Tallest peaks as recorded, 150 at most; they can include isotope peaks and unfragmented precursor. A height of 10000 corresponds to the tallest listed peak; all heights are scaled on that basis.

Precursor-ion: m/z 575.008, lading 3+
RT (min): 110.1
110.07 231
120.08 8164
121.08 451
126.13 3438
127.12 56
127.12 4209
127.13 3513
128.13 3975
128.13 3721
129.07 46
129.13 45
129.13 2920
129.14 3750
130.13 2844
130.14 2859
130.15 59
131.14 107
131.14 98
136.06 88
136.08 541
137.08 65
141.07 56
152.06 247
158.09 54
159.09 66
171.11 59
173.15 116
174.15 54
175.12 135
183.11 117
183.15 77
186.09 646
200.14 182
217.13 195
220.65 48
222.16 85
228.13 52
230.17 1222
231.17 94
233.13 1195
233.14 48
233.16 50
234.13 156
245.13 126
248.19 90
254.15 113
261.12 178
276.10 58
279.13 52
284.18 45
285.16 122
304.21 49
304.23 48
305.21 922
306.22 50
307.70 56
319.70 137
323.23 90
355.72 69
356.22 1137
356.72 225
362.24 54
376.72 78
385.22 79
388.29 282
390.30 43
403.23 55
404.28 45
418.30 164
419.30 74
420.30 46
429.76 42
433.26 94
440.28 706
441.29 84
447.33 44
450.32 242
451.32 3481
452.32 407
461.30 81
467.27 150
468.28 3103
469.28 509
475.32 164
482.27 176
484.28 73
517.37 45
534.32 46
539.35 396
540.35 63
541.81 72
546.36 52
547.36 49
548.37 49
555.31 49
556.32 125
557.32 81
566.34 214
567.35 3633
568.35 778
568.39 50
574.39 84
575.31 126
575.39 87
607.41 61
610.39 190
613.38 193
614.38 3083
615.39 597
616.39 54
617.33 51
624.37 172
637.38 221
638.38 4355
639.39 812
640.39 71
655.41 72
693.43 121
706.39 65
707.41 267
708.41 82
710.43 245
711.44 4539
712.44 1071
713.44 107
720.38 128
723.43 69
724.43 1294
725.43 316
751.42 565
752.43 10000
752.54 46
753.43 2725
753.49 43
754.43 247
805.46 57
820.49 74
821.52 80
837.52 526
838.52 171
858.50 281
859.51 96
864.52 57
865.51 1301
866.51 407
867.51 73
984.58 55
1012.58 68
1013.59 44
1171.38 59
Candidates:
- [TMTpro]-YVANIFPYK[TMTpro] [strong]
- [TMTpro]-YVANLFPYK[TMTpro] [very weak]
I/L variants: identical fragment masses.
Modifications: a TMTpro tag on the N-terminus and a TMTpro tag on K9
Formula: C72[13C]14H129N13[15N]4O19
Calculated mass: 1722.0002 Da
Matched intensity: 91%
Bond coverage: 8 of 8
Measured neutral mass: 1722.002 Da
Identified fragments (best match):
ion	m/z
imm F	120.08
imm F M+1	121.08
tag reporter	126.13
tag reporter	127.12
tag reporter	127.12
tag reporter	127.13
tag reporter	128.13
tag reporter	128.13
tag reporter	129.13
tag reporter	129.13
tag reporter	129.14
tag reporter	130.13
tag reporter	130.14
tag reporter	130.15
tag reporter	131.14
tag reporter	131.14
imm Y	136.08
imm Y M+1	137.08
int. AN-CO	158.09
int. VA	171.11
int. AN	186.09
int. NI-CO	200.14
int. FP-CO	217.13
int. NI	228.13
int. PY-CO	233.13
int. PY-CO M+1	234.13
int. FP	245.13
int. PY	261.12
int. VAN	285.16
tag ion	305.21
tag ion M+1	306.22
y2²⁺	307.70
y3²⁺	356.22
y3²⁺ M+1	356.72
y4²⁺	429.76
a1	440.28
a1 M+1	441.29
y1	451.32
y1 M+1	452.32
b1	468.28
b1 M+1	469.28
a2	539.35
a2 M+1	540.35
b2	567.35
b2 M+1	568.35
a3	610.39
y2	614.38
y2 M+1	615.39
y2 M+2	616.39
b3	638.38
b3 M+1	639.39
b3 M+2	640.39
y3-H2O	693.43
y3	711.44
y3 M+1	712.44
y3 M+2	713.44
a4	724.43
a4 M+1	725.43
b4	752.43
b4 M+1	753.43
b4 M+2	754.43
a5	837.52
a5 M+1	838.52
y4	858.50
y4 M+1	859.51
b5	865.51
b5 M+1	866.51
b5 M+2	867.51
a6	984.58
b6	1012.58
b6 M+1	1013.59

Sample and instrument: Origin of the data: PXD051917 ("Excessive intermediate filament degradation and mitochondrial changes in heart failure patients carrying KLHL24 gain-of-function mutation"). Material from Homo sapiens was analysed. The protease here was trypsin. Note that the data were acquired on Orbitrap Exploris 480 with HCD fragmentation.